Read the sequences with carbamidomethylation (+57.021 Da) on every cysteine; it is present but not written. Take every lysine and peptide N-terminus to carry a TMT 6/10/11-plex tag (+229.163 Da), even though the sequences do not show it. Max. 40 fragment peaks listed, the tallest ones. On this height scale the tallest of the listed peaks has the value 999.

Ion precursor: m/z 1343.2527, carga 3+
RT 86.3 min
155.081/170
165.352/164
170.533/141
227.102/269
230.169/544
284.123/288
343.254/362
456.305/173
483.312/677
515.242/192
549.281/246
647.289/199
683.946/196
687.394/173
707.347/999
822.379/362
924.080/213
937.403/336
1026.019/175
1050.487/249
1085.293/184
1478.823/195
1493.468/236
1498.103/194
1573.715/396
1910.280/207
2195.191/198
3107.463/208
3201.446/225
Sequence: LAS[Phospho]PSGS[Phospho]TSSGLEVVAPEGTS[Phospho]APGGGPGTLDDSATICR, very weak, 10%; alternatively LAS[Phospho]PS[Phospho]GSTSSGLEVVAPEGTS[Phospho]APGGGPGTLDDSATICR, very weak, 5%; alternatively LAS[Phospho]PSGS[Phospho]TSSGLEVVAPEGT[Phospho]SAPGGGPGTLDDSATICR, very weak, 5%; alternatively LAS[Phospho]PS[Phospho]GSTSSGLEVVAPEGT[Phospho]SAPGGGPGTLDDSATICR, very weak, 5%; alternatively something else, moderate, 75%
These differ only in where the modification sits.
Observed mass: 4026.736 Da
Labelled peaks (best match):
| m/z | ion |
|---|---|
| 155.081 | internal PG |
| 227.102 | internal PE |
| 230.169 | cleaved tag |
| 284.123 | internal PEG |
| 343.254 | b1 |
| 483.312 | b3-H3PO4 |
| 549.281 | y4 |
| 707.347 | y6 |
| 822.379 | y7 |
| 937.403 | y8 |
| 1050.487 | y9 |
| 1573.715 | y16 |

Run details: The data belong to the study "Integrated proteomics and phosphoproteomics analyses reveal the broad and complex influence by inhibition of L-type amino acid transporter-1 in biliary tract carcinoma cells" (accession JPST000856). Sample organism: Homo sapiens. The sample: strain: KKU-100; material: biliary tract cancer cells; extract: IMAC phosphopeptide enrichment. The enzyme used for digestion was trypsin. Instrument for these spectra: Q Exactive.